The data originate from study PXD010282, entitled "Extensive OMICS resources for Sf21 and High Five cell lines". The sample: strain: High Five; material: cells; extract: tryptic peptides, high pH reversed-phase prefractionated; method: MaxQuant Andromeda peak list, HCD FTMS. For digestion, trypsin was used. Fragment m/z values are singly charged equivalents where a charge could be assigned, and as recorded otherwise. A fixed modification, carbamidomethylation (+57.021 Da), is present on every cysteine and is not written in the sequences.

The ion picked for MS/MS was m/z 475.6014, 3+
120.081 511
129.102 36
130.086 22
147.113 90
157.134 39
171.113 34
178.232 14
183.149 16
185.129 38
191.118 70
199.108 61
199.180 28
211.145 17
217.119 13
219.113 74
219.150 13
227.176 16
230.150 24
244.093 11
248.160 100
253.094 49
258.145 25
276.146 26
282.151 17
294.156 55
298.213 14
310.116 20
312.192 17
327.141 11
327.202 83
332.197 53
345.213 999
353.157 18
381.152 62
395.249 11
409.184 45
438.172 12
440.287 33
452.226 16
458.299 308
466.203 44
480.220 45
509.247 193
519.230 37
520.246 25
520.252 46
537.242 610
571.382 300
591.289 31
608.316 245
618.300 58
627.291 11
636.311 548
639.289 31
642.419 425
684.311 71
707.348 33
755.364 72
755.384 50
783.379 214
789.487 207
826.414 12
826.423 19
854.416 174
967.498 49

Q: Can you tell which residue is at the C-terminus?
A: It is lysine (K).

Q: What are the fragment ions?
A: 147.11: y1 +K | 248.16: y2 +T | 345.21: y3 +P | 458.30: y4 +L | 571.38: y5 +L | 642.42: y6 +A | 789.49: y7 +F | 395.25: y7^2 | 294.16: b3 +GVH | 409.18: b4 +D | 466.20: b5 +G | 537.24: b6 +A | 636.31: b7 +V | 783.38: b8 +F | 854.42: b9 +A | 967.50: b10 +L | 130.09: y1-NH3 | 230.15: y2-H2O | 327.20: y3-H2O | 440.29: y4-H2O | 276.15: b3-H2O | 519.23: b6-H2O | 618.30: b7-H2O | 129.10: a2 | 509.25: a6 | 608.32: a7 | 755.38: a8 | 826.42: a9 | 157.13: int(AL-CO) | 171.11: int(AV) | 183.15: int(LP-CO) | 185.13: int(AL) | 191.12: int(FA-CO) | 199.11: int(PT) | 199.18: int(LL-CO) | 211.15: int(LP) | 219.11: int(FA) | 227.18: int(LL) | 244.09: int(DGA) | 253.09: int(HD) | 298.21: int(ALL) | 310.12: int(HDG) | 312.19: int(LPT) | 332.20: int(FAL) | 381.15: int(HDGA) | 120.08: Imm-F

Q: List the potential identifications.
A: GVHDGAVFALLPTK
Confidence: 0.99
Runners-up: -